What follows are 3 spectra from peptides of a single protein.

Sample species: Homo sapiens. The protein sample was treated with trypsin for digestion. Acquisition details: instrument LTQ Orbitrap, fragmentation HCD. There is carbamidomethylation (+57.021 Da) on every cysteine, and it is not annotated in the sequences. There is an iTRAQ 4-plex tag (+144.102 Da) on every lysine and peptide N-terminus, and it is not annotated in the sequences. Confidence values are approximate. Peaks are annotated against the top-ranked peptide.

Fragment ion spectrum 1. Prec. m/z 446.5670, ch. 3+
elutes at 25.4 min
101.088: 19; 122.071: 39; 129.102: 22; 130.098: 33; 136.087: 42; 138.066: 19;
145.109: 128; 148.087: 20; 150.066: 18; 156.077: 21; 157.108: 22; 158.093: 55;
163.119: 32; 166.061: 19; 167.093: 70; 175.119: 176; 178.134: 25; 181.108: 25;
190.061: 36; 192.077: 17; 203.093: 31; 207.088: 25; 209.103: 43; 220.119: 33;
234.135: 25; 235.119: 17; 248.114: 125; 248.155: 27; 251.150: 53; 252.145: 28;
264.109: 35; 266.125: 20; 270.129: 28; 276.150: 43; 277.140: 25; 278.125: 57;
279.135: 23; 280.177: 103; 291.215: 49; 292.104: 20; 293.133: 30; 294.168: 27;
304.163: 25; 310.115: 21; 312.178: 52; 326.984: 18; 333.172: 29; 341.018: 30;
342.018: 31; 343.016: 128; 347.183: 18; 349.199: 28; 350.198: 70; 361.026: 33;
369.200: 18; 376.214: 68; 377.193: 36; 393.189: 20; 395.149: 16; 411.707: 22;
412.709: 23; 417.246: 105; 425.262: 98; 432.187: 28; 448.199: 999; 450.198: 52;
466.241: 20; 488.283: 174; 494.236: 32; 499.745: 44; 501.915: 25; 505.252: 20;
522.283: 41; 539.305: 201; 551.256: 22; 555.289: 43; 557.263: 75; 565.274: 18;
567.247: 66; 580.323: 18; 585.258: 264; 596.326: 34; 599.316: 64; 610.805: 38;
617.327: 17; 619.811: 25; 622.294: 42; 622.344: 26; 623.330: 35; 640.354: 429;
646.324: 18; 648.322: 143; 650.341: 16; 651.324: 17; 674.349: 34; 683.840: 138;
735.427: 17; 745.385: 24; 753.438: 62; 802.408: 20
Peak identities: 175.119 is y1+, 312.178 is y2+, 425.262 is y3+, 539.305 is y4+, 640.354 is y5+, 753.438 is y6+, 276.150 is b1+, 333.172 is b2+, 448.199 is b3+, 585.258 is b4+, 293.133 is b4++, 157.108 is y1-H2O+, 158.093 is y1-NH3+, 294.168 is y2-H2O+, 522.283 is y4-NH3+, 622.344 is y5-H2O+, 623.330 is y5-NH3+, 735.427 is y6-H2O+, 567.247 is b4-H2O+, 505.252 is b8-NH3++, 248.155 is a1+, 557.263 is a4+, 251.150 is internal HL, 310.115 is internal GDH, 466.241 is internal HLTN, 145.109 is tag ion
Plausible peptides:
1. MGDHLTNLHR (prob. 0.99)

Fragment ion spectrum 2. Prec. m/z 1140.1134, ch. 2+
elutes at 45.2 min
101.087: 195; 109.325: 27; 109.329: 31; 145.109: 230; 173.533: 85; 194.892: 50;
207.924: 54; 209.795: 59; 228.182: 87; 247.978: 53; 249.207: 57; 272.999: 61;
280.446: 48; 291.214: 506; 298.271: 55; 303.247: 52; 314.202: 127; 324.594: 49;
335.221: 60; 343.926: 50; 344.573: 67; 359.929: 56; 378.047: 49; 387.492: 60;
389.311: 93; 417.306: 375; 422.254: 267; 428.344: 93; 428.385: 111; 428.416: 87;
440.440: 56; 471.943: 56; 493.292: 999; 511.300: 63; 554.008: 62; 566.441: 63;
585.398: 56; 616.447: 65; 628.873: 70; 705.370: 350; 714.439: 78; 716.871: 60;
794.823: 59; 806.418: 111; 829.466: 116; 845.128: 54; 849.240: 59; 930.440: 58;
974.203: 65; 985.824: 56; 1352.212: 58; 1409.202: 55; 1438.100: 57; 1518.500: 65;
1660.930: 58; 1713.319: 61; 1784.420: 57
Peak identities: 291.214 is y1+, 422.254 is y2+, 493.292 is y3+, 705.370 is y5+, 806.418 is y6+, 417.306 is b1+, 585.398 is b3+, 714.439 is b4+, 829.466 is b5+, 716.871 is y10-H2O++, 389.311 is a1+, 145.109 is tag ion
Plausible peptides:
1. KPAEDEWGKTPDAMK (prob. 0.99)

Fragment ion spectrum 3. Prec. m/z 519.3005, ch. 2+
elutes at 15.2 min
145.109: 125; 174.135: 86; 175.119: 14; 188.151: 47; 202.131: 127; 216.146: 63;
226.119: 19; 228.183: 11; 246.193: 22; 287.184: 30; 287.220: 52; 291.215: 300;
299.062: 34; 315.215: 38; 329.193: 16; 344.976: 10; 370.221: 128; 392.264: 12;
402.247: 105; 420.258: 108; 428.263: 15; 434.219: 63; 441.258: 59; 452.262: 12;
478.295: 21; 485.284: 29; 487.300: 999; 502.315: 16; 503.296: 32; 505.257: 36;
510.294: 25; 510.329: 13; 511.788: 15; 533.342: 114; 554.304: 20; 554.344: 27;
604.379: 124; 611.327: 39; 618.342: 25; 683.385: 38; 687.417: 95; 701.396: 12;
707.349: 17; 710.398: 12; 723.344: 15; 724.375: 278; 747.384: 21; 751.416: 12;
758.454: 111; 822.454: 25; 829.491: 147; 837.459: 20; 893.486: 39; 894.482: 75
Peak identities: 291.215 is y1+, 420.258 is y2+, 533.342 is y3+, 604.379 is y4+, 751.416 is y5+, 822.454 is y6+, 216.146 is b1+, 287.184 is b2+, 434.219 is b3+, 505.257 is b4+, 618.342 is b5+, 747.384 is b6+, 402.247 is y2-H2O+, 687.417 is y5-CH4SO+, 758.454 is y6-CH4SO+, 370.221 is b3-CH4SO+, 441.258 is b4-CH4SO+, 554.344 is b5-CH4SO+, 683.385 is b6-CH4SO+, 188.151 is a1+, 487.300 is parent-CH4SO++, 510.294 is parent-H2O++, 145.109 is tag ion
Plausible peptides:
1. AAM(+15.99)ALEK (prob. 0.99)

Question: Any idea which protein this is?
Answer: Ferritin light chain (FTL, P02792).

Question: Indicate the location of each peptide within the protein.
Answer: KPAEDEWGKTPDAMK (84-98), AAMALEK (99-105), MGDHLTNLHR (145-154).

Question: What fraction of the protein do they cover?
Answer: covered=32; length=175 residues; coverage=18%